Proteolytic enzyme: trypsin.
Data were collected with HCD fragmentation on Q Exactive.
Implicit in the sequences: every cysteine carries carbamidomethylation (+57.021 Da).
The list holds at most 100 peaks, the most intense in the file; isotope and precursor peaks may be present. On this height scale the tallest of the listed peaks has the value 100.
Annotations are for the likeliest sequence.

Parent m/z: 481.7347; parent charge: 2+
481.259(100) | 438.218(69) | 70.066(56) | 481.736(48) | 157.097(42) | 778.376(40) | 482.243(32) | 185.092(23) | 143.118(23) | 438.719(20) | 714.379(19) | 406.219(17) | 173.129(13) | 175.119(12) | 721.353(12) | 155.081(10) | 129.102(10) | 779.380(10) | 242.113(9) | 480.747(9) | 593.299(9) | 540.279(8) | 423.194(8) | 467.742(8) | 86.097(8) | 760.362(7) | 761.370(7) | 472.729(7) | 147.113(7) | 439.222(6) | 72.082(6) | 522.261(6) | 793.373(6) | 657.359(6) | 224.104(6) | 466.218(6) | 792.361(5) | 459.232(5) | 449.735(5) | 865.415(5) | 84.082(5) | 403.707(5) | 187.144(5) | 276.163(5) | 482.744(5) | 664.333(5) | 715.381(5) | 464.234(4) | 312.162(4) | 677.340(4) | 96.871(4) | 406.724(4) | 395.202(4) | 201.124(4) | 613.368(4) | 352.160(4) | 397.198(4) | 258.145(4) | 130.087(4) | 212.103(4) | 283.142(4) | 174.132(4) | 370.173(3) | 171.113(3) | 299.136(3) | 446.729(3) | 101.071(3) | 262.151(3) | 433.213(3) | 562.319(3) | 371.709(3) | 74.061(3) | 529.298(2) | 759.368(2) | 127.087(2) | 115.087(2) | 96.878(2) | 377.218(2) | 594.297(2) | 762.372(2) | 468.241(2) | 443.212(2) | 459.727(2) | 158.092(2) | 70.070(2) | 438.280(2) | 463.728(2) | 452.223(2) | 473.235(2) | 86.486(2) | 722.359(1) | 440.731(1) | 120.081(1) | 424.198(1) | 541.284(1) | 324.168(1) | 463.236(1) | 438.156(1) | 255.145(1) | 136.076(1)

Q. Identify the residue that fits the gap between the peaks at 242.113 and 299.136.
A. The spacing comes out at 57.023. That corresponds to glycine (G), residue mass 57.021.

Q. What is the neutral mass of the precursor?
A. Taking the proton mass 1.00728 off the m/z and then multiplying by 2 gives 961.455 Da.

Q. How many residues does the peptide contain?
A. Its length is 10 residues.

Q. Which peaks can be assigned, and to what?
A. 147.113 y1 +K, 423.194 y3 +M[Oxidation]E, 522.261 y4 +V, 593.299 y5 +A, 664.333 y6 +A, 721.353 y7 +G, 778.376 y8 +G, 438.218 y9^2+ +P, 185.092 b2 +SP, 242.113 b3 +G, 299.136 b4 +G, 370.173 b5 +A, 540.279 b7 +AV, 129.102 y1-H2O, 130.087 y1-NH3, 258.145 y2-H2O, 529.298 y5-CH4SO, 657.359 y7-CH4SO, 714.379 y8-CH4SO, 760.362 y8-H2O, 406.219 y9-CH4SO^2+, 224.104 b3-H2O, 352.160 b5-H2O, 157.097 a2, 449.735 p-CH4SO^2+, 472.729 p-H2O^2+, 481.736 p^2+, 127.087 int(PG-CO), 143.118 int(AV-CO), 155.081 int(PG), 171.113 int(AV), 212.103 int(PGG), 283.142 int(PGGA), 70.066 immonium P, 72.082 immonium V, 84.082 immonium K-NH3, 406.724 y9-CH4SO^2+ isotope, 424.198 y3 isotope, 438.719 y9^2+ isotope, 439.222 y9^2+ 2nd isotope, 473.235 p-H2O^2+ isotope, 482.243 p^2+ isotope, 482.744 p^2+ 2nd isotope, 541.284 b7 isotope, 594.297 y5 isotope, 715.381 y8-CH4SO isotope, 722.359 y7 isotope, 761.370 y8-H2O isotope, 762.372 y8-H2O 2nd isotope, 779.380 y8 isotope

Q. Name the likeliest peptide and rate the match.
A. SPGGAAVM[Oxidation]EK (confident)

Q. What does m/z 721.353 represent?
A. m/z 721.353 is identified as y7, representing the last 7 residues (GAAVMEK), charge 1+.